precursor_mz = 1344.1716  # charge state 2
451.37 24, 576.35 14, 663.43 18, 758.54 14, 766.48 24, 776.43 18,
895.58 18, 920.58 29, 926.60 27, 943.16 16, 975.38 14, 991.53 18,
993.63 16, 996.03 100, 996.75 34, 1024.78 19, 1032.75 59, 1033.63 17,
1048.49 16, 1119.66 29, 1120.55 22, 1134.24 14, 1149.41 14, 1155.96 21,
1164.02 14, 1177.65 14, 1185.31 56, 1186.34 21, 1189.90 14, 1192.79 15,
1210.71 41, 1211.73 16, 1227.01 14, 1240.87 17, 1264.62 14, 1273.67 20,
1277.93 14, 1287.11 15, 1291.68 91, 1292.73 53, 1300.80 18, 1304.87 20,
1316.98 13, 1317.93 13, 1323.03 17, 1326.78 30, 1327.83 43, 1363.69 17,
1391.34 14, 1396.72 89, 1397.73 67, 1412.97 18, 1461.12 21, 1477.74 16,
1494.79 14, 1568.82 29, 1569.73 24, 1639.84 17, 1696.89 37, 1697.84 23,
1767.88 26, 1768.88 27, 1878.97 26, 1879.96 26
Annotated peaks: none made
Peptide call: no peptide assigned
Neutral mass: 2686.329 Da

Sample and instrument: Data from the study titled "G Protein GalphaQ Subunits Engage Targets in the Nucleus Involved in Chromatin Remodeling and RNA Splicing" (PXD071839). Material from Homo sapiens was analysed. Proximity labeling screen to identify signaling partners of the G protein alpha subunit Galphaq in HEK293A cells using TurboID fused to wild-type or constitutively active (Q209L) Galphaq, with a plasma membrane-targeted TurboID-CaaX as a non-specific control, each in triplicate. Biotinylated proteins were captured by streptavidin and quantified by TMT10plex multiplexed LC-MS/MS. Sample details: strain: HEK293A; material: cells; extract: streptavidin pulldown of biotinylated proteins; multiplexed conditions: Galphaq(Q209L)-TurboID, Galphaq(wild type)-TurboID, TurboID-CaaX control. Digestion enzyme: trypsin. Acquired on Orbitrap Fusion with CID. Fragment m/z values are accurate only to about 0.5.